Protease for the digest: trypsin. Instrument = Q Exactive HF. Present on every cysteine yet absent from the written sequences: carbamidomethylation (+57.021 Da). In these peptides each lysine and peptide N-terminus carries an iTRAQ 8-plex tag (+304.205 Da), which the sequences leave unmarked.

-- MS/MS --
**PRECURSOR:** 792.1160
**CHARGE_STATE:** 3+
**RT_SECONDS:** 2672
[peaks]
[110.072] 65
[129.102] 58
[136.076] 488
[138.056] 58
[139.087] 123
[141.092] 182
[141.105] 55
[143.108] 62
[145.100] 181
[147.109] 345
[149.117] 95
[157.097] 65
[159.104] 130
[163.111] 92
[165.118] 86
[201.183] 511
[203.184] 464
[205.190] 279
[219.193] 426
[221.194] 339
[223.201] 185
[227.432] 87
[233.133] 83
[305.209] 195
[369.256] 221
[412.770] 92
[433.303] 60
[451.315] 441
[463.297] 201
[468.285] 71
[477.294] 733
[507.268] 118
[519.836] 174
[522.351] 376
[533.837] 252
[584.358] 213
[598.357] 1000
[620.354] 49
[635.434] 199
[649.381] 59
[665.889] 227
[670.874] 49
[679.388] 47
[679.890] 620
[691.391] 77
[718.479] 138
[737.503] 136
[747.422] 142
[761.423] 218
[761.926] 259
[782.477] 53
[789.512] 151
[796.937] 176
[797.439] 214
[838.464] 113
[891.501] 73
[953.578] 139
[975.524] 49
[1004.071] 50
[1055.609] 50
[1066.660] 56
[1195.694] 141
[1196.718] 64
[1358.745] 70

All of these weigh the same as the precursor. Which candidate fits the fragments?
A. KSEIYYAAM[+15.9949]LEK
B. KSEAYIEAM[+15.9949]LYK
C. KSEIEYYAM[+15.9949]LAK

Answer: C

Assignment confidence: 0.99
What each peak is: 598.357 b5^2; 477.294 b3^2; 679.890 b6^2; 136.076 immonium Y; 451.315 y1; 522.351 y2; 761.926 b7^2 13C; 533.837 b4^2; 369.256 b1^2; 761.423 b7^2; 797.439 b8^2 13C; 635.434 y3; 305.209 tag ion; 796.937 b8^2; 789.512 y5-CH4SO; 1195.694 b5; 953.578 b3; 737.503 b1; 412.770 b2^2; 468.285 b3-H2O^2; 1358.745 b6; 433.303 y1-H2O; 1066.660 b4; 782.477 y4; 670.874 b6-H2O^2